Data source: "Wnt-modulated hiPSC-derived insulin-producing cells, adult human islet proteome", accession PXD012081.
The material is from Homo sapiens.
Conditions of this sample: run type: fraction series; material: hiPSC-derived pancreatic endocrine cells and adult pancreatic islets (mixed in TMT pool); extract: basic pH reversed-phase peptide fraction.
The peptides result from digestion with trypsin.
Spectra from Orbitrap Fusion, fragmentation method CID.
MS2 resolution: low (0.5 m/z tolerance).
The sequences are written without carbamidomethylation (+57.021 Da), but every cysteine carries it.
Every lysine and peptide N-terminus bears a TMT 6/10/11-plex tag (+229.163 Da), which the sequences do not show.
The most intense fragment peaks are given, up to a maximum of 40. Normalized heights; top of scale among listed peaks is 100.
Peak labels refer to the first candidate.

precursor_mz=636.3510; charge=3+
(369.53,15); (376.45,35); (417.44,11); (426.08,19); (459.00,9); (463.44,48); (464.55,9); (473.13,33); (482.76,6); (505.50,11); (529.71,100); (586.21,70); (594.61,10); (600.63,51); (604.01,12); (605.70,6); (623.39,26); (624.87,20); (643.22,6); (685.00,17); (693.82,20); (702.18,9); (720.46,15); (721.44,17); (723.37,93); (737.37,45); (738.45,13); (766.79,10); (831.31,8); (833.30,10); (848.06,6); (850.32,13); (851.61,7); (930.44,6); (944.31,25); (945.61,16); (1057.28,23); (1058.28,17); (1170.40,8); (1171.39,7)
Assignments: {"376.45": "y1", "463.44": "y2", "623.39": "y3", "737.37": "y4", "369.53": "y4++", "850.32": "y5", "482.76": "y6++", "831.31": "b5", "944.31": "b6", "473.13": "b6++", "529.71": "b7++", "586.21": "b8++", "643.22": "b9++", "723.37": "b10++", "766.79": "b11++", "464.55": "y2 isotope", "738.45": "y4 isotope"}
Ranked matches:
1) IM(ox)PEDIIINCSK (confidence 99%)
Calculated monoisotopic mass: 1906.0310 Da
Precursor error: +0.1 ppm
Cleavages seen: 7 of 11
Protein: DNA topoisomerase 1 (TOP1, P11387)
Position in protein: 377-388
Organism: Homo sapiens
Residues whose order the peaks leave open: I1-D5